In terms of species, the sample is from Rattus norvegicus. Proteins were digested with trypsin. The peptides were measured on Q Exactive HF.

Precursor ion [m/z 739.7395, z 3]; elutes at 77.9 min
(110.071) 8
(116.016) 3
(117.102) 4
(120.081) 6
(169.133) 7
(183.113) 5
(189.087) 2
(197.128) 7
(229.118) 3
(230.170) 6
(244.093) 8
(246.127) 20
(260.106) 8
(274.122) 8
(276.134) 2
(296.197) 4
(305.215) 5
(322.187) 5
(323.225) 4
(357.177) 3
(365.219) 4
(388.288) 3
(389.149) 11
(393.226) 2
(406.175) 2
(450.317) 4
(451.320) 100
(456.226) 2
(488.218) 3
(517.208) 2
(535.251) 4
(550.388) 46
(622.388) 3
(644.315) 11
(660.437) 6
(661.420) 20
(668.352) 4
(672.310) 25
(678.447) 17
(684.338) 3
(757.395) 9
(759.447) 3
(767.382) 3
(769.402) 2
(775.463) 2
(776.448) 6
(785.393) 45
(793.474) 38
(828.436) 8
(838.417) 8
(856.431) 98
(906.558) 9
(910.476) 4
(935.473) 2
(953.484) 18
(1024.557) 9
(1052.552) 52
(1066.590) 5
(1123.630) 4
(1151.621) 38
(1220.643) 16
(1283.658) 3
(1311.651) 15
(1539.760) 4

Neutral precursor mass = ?
The value is 2216.197 Da, the product of (m/z − 1.00728) and 3.

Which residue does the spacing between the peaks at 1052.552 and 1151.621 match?
The residue matching the gap of 99.069 is valine (V), residue mass 99.068.

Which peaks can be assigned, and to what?
451.32 = y1+, 856.43 = b8+, 1052.55 = b10+, 550.39 = y2+, 785.39 = b7+, 1151.62 = b11+, 793.47 = y4+, 672.31 = b6+, 246.13 = internal C(+57.02)I-CO, 661.42 = y3-NH3+, 953.48 = b9+, 678.45 = y3+, 1311.65 = b12+, 644.32 = a6+, 389.15 = internal C(+57.02)ID, 757.40 = a7+, 906.56 = y5+, 1024.56 = a10+, 260.11 = internal VC(+57.02), 110.07 = immonium H, 838.42 = b8-H2O+, 244.09 = internal DQ, 828.44 = a8+, 274.12 = internal C(+57.02)I, 169.13 = internal PV-CO, 197.13 = internal PV, 120.08 = immonium F, 776.45 = y4-NH3+, 660.44 = y3-H2O+, 1066.59 = y6+, 305.22 = intact tag, 322.19 = internal AHL, 535.25 = b5+, 1123.63 = a11+, 296.20 = internal PVV, 1539.76 = b14+, 767.38 = b7-H2O+, 684.34 = internal PVVC(+57.02)ID, 357.18 = internal IDQ, 1283.66 = a12+, 229.12 = internal ID, 488.22 = internal VC(+57.02)ID, 517.21 = internal C(+57.02)IDQ, 456.23 = internal PVVC(+57.02), 393.23 = internal AHLA, 189.09 = b2+, 276.13 = internal FQ, 775.46 = y4-H2O+, 935.47 = b9-H2O+

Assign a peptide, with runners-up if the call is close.
STFQAHLAPVVC(+57.02)IDQVK(+304.21)
Chance of being right: 99%
Also possible: none found

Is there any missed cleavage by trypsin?
No missed cleavages.

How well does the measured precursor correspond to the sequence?
Error in ppm: +0.8 (calculated m/z 739.7389).

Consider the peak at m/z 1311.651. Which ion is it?
For m/z 1311.651, the assignment is b12+: the first 12 residues (STFQAHLAPVVC), charge 1+.